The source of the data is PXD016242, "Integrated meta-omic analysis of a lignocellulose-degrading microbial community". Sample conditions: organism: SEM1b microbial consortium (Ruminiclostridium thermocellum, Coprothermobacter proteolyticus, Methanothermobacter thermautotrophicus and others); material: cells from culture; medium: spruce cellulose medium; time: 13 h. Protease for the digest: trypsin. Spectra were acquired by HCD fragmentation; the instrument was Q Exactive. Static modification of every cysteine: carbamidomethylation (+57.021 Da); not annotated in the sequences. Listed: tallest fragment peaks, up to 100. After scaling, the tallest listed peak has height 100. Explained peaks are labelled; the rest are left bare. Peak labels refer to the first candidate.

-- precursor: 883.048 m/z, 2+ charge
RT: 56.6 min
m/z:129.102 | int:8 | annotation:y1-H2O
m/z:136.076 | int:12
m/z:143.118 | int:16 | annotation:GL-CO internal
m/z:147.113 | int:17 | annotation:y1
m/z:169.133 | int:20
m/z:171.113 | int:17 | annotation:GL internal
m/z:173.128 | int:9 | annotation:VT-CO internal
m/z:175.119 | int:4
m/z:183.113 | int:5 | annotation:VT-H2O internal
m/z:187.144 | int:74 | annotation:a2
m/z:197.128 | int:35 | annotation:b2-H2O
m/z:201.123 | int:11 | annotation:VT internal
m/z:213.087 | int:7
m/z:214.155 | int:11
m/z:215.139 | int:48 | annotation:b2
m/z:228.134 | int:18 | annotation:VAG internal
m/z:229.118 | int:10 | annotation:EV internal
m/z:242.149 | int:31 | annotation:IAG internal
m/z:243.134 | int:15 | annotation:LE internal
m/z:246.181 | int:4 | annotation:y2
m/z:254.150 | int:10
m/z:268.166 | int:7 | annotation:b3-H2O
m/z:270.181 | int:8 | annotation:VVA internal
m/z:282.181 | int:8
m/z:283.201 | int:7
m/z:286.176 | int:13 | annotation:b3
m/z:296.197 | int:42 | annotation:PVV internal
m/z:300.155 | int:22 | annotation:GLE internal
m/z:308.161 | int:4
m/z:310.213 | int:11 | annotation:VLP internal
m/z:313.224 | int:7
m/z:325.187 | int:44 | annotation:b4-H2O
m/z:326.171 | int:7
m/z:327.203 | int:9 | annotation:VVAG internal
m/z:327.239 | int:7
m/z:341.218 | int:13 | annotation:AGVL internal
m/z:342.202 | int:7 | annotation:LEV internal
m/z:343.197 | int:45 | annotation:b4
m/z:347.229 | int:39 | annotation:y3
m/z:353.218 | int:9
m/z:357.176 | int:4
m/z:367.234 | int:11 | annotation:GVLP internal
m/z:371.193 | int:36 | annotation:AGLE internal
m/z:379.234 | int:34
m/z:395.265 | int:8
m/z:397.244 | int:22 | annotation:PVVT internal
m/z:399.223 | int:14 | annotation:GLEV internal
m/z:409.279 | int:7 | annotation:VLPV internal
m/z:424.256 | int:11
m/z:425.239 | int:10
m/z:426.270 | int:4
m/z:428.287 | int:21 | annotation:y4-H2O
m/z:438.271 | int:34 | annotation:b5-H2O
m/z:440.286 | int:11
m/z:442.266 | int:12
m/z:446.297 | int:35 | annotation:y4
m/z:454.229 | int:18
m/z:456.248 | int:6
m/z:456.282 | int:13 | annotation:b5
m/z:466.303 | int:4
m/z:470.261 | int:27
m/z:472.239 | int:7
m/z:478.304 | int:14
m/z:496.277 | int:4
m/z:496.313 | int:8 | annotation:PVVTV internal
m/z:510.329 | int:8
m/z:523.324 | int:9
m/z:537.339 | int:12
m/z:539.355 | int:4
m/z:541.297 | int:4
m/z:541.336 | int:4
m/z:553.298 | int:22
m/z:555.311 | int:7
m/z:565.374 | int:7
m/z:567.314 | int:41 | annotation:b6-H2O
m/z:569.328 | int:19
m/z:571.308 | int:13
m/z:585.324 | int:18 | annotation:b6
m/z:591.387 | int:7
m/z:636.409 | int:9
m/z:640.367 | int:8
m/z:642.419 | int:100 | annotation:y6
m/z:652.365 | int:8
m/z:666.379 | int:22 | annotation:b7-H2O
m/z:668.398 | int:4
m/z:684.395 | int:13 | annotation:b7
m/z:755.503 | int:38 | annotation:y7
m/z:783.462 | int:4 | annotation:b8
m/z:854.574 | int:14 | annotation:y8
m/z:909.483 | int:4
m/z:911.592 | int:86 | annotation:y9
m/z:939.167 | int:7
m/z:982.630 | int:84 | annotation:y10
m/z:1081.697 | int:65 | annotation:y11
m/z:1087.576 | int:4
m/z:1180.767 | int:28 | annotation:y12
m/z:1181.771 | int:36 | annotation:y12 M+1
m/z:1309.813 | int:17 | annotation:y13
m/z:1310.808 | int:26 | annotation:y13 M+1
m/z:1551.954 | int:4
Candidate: TIAGLEVVAGVLPVVTVK (confidence 99%)
Modified residues: none
Molecular formula: C82H145N19O23
Calculated monoisotopic mass: 1764.0761 Da
Intensity explained: 75%
Bond coverage: 15 of 17
Source protein: Pyrrolidone-carboxylate peptidase (pcp, B5Y5X6)
Location: 31-48
Measured neutral mass: 1764.081 Da